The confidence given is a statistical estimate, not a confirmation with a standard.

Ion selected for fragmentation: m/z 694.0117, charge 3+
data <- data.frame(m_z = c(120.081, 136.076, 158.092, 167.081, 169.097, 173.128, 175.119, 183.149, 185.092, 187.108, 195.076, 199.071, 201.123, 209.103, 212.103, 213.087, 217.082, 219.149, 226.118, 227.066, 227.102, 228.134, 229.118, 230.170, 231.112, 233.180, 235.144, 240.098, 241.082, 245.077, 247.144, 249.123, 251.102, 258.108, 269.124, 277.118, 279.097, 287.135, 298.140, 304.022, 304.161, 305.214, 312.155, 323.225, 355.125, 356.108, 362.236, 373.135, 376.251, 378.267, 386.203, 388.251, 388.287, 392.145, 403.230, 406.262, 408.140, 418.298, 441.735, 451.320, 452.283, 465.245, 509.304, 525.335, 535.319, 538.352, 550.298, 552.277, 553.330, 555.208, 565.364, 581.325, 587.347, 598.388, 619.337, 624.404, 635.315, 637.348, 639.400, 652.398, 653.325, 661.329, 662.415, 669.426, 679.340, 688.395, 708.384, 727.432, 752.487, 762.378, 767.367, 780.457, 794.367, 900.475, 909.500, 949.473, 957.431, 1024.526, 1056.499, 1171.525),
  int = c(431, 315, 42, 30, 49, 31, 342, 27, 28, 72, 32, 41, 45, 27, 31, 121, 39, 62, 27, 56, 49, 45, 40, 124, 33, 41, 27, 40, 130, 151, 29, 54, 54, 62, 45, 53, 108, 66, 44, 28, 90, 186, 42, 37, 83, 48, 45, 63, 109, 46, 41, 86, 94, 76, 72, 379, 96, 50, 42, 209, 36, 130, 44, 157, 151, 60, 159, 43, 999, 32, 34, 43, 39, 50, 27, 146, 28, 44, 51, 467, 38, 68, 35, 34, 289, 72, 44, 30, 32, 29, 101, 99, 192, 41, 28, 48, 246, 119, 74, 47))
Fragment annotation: y1+ +R at 175.119, y2+ +E at 304.161, y3+ +V at 403.230, y4+ +F at 550.298, y5+ +E at 679.340, y6+ +D at 794.367, y7+ +Y at 957.431, y8+ +V at 1056.499, y9+ +D at 1171.525, b1+ +[TMTpro]-T at 406.262, b2+ +F at 553.330, b3+ +V at 652.398, b4+ +Q at 780.457, b5+ +E at 909.500, b6+ +D at 1024.526, y1-NH3+ at 158.092, y2-NH3+ at 287.135, y3-NH3+ at 386.203, y5-H2O+ at 661.329, b2-H2O+ at 535.319, a1+ at 378.267, a2+ at 525.335, a3+ at 624.404, VE-CO internal at 201.123, ED-CO internal at 217.082, FV-CO internal at 219.149, ED-H2O internal at 227.066, VQ internal at 228.134, VE internal at 229.118, QE-H2O internal at 240.098, ED internal at 245.077, FV internal at 247.144, EF-CO internal at 249.123, YD-CO internal at 251.102, QE internal at 258.108, EF internal at 277.118, YD internal at 279.097, QED-H2O internal at 355.125, QED internal at 373.135, DEF internal at 392.145, YDE internal at 408.140, YDEF internal at 555.208, immonium F at 120.081, immonium Y at 136.076, intact tag at 305.214
Rank 1: [TMTpro]-TFVQEDVYDEFVER (confident, 99%)
Precursor error: +0.5 ppm; Intensity explained: 69%; Bonds covered: 13 of 13; From protein: Aldehyde dehydrogenase, mitochondrial (Aldh2, P11884); Taxon: Rattus norvegicus; Measured neutral mass: 2079.013 Da; Residues the ladder does not order: none

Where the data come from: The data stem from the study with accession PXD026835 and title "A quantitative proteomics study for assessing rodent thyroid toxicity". Species: Rattus norvegicus. The sample: strain: Wistar (RjHan:WI), male; material: liver; fraction: 2. For digestion, trypsin was used. Mass spectrometer Q Exactive HF, fragmentation HCD.